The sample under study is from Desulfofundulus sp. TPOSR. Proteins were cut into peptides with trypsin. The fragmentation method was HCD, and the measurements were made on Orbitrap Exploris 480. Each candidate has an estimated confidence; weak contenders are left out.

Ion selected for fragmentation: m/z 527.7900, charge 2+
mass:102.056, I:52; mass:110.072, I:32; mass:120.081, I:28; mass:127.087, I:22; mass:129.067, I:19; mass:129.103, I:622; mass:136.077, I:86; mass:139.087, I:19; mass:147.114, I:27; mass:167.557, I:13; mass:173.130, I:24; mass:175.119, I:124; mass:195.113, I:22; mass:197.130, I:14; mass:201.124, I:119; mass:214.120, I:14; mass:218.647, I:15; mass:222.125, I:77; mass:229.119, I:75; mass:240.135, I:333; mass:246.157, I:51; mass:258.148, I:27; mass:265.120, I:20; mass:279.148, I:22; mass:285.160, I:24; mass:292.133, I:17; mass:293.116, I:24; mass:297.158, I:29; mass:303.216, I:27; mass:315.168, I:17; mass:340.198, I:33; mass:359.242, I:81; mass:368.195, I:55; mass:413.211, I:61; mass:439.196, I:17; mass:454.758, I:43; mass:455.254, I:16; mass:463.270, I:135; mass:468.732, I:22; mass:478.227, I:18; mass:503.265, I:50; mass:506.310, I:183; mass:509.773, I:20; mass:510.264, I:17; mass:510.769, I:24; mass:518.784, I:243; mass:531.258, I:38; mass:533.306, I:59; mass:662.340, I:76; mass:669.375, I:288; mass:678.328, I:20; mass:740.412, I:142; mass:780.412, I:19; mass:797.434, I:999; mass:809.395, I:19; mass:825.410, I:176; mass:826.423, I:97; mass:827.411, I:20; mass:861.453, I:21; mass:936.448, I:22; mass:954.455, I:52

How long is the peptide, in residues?
Its length is 9 residues.

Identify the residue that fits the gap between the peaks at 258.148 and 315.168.
gap=57.020; residue=glycine (G); residue mass=57.021

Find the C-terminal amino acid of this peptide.
It is arginine (R).

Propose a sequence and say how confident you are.
EKGAYFLAR
Confidence: firm

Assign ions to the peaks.
102.056 = a1 | 120.081 = Imm-F | 129.067 = internal-GA | 136.077 = Imm-Y | 175.119 = y1 | 240.135 = b2-H2O | 246.157 = y2 | 258.148 = b2 | 292.133 = internal-GAY | 297.158 = b3-H2O | 315.168 = b3 | 359.242 = y3 | 368.195 = b4-H2O | 439.196 = internal-GAYF | 454.758 = y8-NH3++ | 463.270 = y8++ | 506.310 = y4 | 518.784 = p-H2O++ | 531.258 = b5-H2O | 669.375 = y5 | 678.328 = b6-H2O | 740.412 = y6 | 780.412 = y7-NH3 | 797.434 = y7

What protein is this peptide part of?
Putrescine aminotransferase (SAMN02745219_02967, A0A1M6KTR8, Desulfofundulus thermosubterraneus), residues 341 to 349.

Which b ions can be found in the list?
b2 and b3.